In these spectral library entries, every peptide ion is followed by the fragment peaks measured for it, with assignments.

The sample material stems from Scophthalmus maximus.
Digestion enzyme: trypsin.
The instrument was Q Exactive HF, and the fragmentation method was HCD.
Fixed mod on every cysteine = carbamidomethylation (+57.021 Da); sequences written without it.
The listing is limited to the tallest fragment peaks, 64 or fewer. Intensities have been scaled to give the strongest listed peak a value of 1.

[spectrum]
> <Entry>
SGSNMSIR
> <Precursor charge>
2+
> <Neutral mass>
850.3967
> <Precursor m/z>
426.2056
m/z  RA  Annotation
775.347  0.054
764.372  0.353  y7
747.344  0.103  y7-NH3
746.362  0.050  y7-H2O
723.363  0.044
707.350  0.782  y6
690.325  0.111  y6-NH3
689.344  0.060  y6-H2O
673.303  0.036
672.320  0.036
652.330  0.073
632.289  0.038
631.294  0.050
620.318  0.781  y5
603.293  0.178  y5-NH3
595.294  0.042
543.288  0.152
516.261  0.041
506.276  0.869  y4
417.704  0.072
417.194  0.097
408.688  0.095
401.179  0.059
384.151  0.040
375.235  1.000  y3
375.174  0.040
373.684  0.203  y7-H2O++
365.170  0.089
357.226  0.047  y3-H2O
346.132  0.036  b4
345.666  0.047  y6-NH3++
345.175  0.065  y6-H2O++
336.660  0.099
329.108  0.107  b4-NH3
328.127  0.081  b4-H2O
321.664  0.047
316.097  0.039
311.100  0.087
310.665  0.044  y5++
301.115  0.054
288.203  0.210  y2
283.103  0.091
271.177  0.037  y2-NH3
259.105  0.039  internal-GSN
232.093  0.172  b3
230.082  0.097
214.082  0.100  b3-H2O
204.098  0.049  a3
202.082  0.192  internal-SN
187.072  0.059
186.087  0.072
185.056  0.043
184.072  0.051  internal-SN-H2O
175.119  0.381  y1
173.092  0.085
167.045  0.044
158.093  0.042  y1-NH3
157.061  0.068
145.061  0.773  b2
136.076  0.060
129.103  0.065
120.081  0.088
117.076  0.036
117.066  0.478  a2
Estimated confidence: 99%

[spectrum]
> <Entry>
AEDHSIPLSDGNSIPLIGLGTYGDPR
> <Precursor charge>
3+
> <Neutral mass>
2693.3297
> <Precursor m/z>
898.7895
m/z  RA  Annotation
1436.672  0.138  b14
1418.655  0.107  b14-H2O
1323.596  0.068  b13
1305.578  0.147  b13-H2O
1258.680  0.644  y12
1219.591  0.046
1167.592  0.050
1161.588  0.055
1154.565  0.054  b23++
1122.513  0.049  b11
1120.574  0.051
1115.576  0.059
1067.524  0.067
1066.497  0.087
1065.505  0.082  b10
1049.534  0.099  y10 isotope
1048.526  0.091  y10
1037.515  0.057
1012.522  0.054  y20-H2O++
1002.481  0.050
994.453  0.053
988.522  0.080
987.502  0.155
950.477  0.056
941.472  0.047
935.457  0.309  y9
893.438  0.121
893.123  0.078  p-NH3+++
891.453  0.098
890.940  0.062
890.439  0.051
879.440  0.064
878.447  0.064  y8
867.453  0.056
863.429  0.094  b8
846.404  0.055
821.399  0.062
784.372  0.048
765.359  0.200  y7
710.341  0.056
708.328  0.050  y6
696.334  0.067
662.295  0.209  b13++
653.287  0.556  b6
644.297  0.048
635.278  0.129  b6-H2O
629.848  0.137  y12++
614.255  0.057
607.289  0.050  y5
272.172  1.000  y2
225.960  0.053
211.144  0.169  internal-IP
187.144  0.053
185.165  0.046
183.150  0.108  internal-IP-CO
175.119  0.057  y1
159.092  0.070
147.113  0.099
143.117  0.047
136.076  0.150  imm(Y)
130.086  0.052
129.102  0.120
120.080  0.183
110.072  0.114  imm(H)
Estimated confidence: 99%

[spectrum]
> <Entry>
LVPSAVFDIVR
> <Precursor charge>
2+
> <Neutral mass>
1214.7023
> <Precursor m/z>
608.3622
m/z  RA  Annotation
1120.592  0.040
1006.498  0.034
1003.557  0.680  y9
991.531  0.062
985.557  0.020
916.493  0.048
906.505  0.533  y8
904.520  0.039
888.496  0.031  y8-H2O
877.458  0.035
872.534  0.037
819.472  0.403  y7
811.455  0.022
810.483  0.041
764.368  0.047
759.451  0.084
748.435  0.233  y6
712.372  0.024
688.416  0.038
649.366  0.379  y5
649.230  0.026
617.294  0.026  internal-PSAVFD
552.280  0.048
502.283  1.000  y9++
493.278  0.021  y9-H2O++
453.270  0.022
387.270  0.081  y3
356.146  0.035
355.198  0.102  internal-VPSA
340.187  0.037
327.203  0.098
327.131  0.024
274.187  0.022  y2
256.129  0.183  internal-PSA
238.119  0.113  internal-PSA-H2O
228.135  0.026
227.176  0.021
227.103  0.039
225.980  0.021
225.955  0.021
213.160  0.150  b2
211.145  0.020
202.082  0.024
201.123  0.057
199.182  0.032
199.107  0.052
185.165  0.411  a2
185.092  0.194  internal-PS
183.150  0.030
175.118  0.096  y1
173.129  0.055
171.113  0.031  internal-AV
167.082  0.045  internal-PS-H2O
159.092  0.026
159.077  0.025  internal-SA
157.097  0.117  internal-PS-CO
147.113  0.044
143.118  0.034  internal-AV-CO
136.075  0.095
130.087  0.022
129.102  0.060
120.081  0.126  imm(F)
111.509  0.037
110.071  0.043
Estimated confidence: 99%

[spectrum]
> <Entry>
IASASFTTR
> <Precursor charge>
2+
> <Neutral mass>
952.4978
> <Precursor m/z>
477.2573
m/z  RA  Annotation
840.421  0.500  y8
839.413  0.029
823.422  0.029
822.409  0.073  y8-H2O
783.372  0.148
779.368  0.026
769.383  1.000  y7
752.368  0.027
751.376  0.042  y7-H2O
742.386  0.019
719.372  0.073
708.388  0.016
703.341  0.017
682.352  0.157  y6
666.352  0.019
636.303  0.039
624.344  0.040
611.315  0.283  y5
600.310  0.022
578.361  0.016
529.273  0.067
524.283  0.086  y4
489.266  0.030
480.227  0.015
468.729  0.020
468.248  0.054  p-H2O++
448.240  0.015
447.227  0.020
446.734  0.028
411.709  0.045  y8-H2O++
397.209  0.020
392.190  0.040
377.214  0.046  y3
376.189  0.057  y7-H2O++
360.191  0.033  y3-NH3
353.179  0.020
325.186  0.025  b4-H2O
312.677  0.049
295.110  0.016
276.160  0.020
272.161  0.055  b3
264.149  0.017
254.150  0.039  b3-H2O
248.161  0.017
244.166  0.015  a3
240.098  0.016
217.081  0.021
212.103  0.026
201.123  0.042
185.164  0.025
185.128  0.334  b2
175.118  0.062  y1
173.128  0.051
171.113  0.056
159.076  0.065  internal-AS
157.133  0.433  a2
147.113  0.081
143.118  0.207
136.076  0.060
131.081  0.049  internal-AS-CO
130.086  0.033
129.102  0.072
120.081  0.126  imm(F)
110.071  0.042
Estimated confidence: 99%